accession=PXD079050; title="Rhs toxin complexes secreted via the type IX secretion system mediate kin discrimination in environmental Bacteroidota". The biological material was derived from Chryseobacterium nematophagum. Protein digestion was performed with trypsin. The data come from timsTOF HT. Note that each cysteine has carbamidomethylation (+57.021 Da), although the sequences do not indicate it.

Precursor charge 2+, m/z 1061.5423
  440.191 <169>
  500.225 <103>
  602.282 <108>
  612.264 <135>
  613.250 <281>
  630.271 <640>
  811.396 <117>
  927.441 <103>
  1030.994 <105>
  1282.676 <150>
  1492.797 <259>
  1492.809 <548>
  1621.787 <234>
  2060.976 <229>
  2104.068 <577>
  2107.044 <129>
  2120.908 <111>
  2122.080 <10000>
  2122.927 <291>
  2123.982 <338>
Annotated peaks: y12 = 1282.676, y14 +PI = 1492.809, b6 = 630.271, b9 +PIS = 927.441, b6-H2O = 612.264, b6-NH3 = 613.250, a6 = 602.282, p = 2122.080
ID: EGESNIPISPTQINLASSHK, 60% / something unlisted, 40%